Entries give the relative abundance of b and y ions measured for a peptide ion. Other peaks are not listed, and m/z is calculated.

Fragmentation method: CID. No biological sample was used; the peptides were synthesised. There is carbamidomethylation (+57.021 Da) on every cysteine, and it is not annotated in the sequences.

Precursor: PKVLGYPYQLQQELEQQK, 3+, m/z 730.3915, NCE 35
226.155|2 = b2,
248.168|1 = b5^2+,
275.171|2 = y2,
323.182|1 = y5^2+,
325.223|3 = b3,
329.700|1 = b6^2+,
378.226|1 = b7^2+,
403.230|11 = y3,
438.307|9 = b4,
451.733|3 = y7^2+,
459.758|3 = b8^2+,
495.329|8 = b5,
515.762|7 = y8^2+,
523.787|17 = b9^2+,
532.273|29 = y4,
572.304|10 = y9^2+,
580.329|9 = b10^2+,
636.333|9 = y10^2+,
644.358|26 = b11^2+,
645.357|38 = y5,
658.392|100 = b6,
708.388|35 = b12^2+,
755.445|2 = b7,
766.391|93 = y12^2+,
772.909|27 = b13^2+,
774.399|44 = y6,
829.451|21 = b14^2+,
876.434|14 = y14^2+,
902.458|52 = y7,
918.508|10 = b8,
932.976|8 = y15^2+,
1022.031|15 = b17^2+,
1030.516|27 = y8,
1046.557|18 = y17^2+,
1046.567|18 = b9,
1143.600|18 = y9,
1159.651|11 = b10,
1271.659|3 = y10,
1287.710|7 = b11,
1415.768|1 = b12,
1434.722|1 = y11,
1531.775|1 = y12

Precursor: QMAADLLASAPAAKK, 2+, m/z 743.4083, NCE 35
260.106|6 = b2,
275.208|9 = y2,
331.143|9 = b3,
336.706|1 = y7^2+,
346.245|7 = y3,
372.224|2 = y8^2+,
402.181|4 = b4,
417.282|3 = y4,
485.308|25 = y10^2+,
514.335|94 = y5,
517.208|13 = b5,
542.822|7 = y11^2+,
578.340|8 = y12^2+,
585.372|54 = y6,
630.292|27 = b6,
670.356|10 = b14^2+,
672.404|100 = y7,
679.379|14 = y14^2+,
814.413|20 = b8,
856.525|95 = y9,
901.445|10 = b9,
969.609|62 = y10,
972.482|11 = b10,
1069.535|1 = b11,
1084.636|31 = y11,
1140.572|2 = b12,
1155.673|20 = y12,
1211.609|5 = b13,
1226.710|30 = y13,
1339.704|6 = b14,
1357.751|2 = y14

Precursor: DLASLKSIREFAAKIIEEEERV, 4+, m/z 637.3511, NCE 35
202.119|3 = y3^2+,
229.118|18 = b2,
274.187|9 = y2,
300.155|7 = b3,
331.161|1 = y5^2+,
358.203|1 = b7^2+,
371.880|2 = b10^3+,
382.212|1 = y9^3+,
387.187|7 = b4,
395.682|2 = y6^2+,
403.230|28 = y3,
420.903|1 = b11^3+,
429.570|1 = y11^3+,
452.225|8 = y7^2+,
468.261|1 = b13^3+,
478.593|2 = y12^3+,
492.795|5 = b9^2+,
500.271|9 = b5,
508.767|9 = y8^2+,
510.959|6 = b14^3+,
521.607|2 = y13^3+,
532.273|26 = y4,
548.654|33 = b15^3+,
557.317|2 = b10^2+,
572.814|11 = y9^2+,
573.641|13 = y14^3+,
586.349|27 = b16^3+,
611.335|12 = y15^3+,
628.366|23 = b6,
629.363|15 = b17^3+,
630.851|2 = b11^2+,
640.346|3 = y16^3+,
661.315|58 = y5,
666.370|7 = b12^2+,
683.044|44 = y17^3+,
701.888|22 = b13^2+,
715.391|16 = b19^3+,
715.398|16 = b7,
717.385|12 = y12^2+,
720.739|35 = y18^3+,
765.936|100 = b14^2+,
781.907|4 = y13^2+,
790.358|97 = y6,
810.439|1 = b21^3+,
811.123|7 = y21^3+,
822.478|41 = b15^2+,
828.483|2 = b8,
859.957|2 = y14^2+,
879.020|10 = b16^2+,
903.442|81 = y7,
916.499|2 = y15^2+,
943.541|2 = b17^2+,
960.015|5 = y16^2+,
984.584|1 = b9,
1008.062|1 = b18^2+,
1016.526|26 = y8,
1024.063|3 = y17^2+,
1072.583|1 = b19^2+,
1080.605|1 = y18^2+,
1113.626|1 = b10,
1144.621|4 = y9,
1159.639|1 = y20^2+,
1215.155|1 = b21^2+,
1215.658|1 = y10,
1260.695|1 = b11,
1286.695|1 = y11,
1331.732|1 = b12,
1402.769|1 = b13,
1433.763|1 = y12,
1530.864|1 = b14

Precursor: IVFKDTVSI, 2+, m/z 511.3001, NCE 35
213.160|29 = b2,
219.134|22 = y2,
302.179|1 = b5^2+,
318.202|1 = y3,
331.690|1 = y6^2+,
360.228|2 = b3,
402.237|1 = b7^2+,
405.224|2 = y7^2+,
419.250|1 = y4,
445.753|11 = b8^2+,
454.758|2 = y8^2+,
488.323|4 = b4,
534.277|2 = y5,
603.350|1 = b5,
662.372|6 = y6,
704.398|3 = b6,
803.466|40 = b7,
809.440|100 = y7,
890.498|18 = b8,
908.509|4 = y8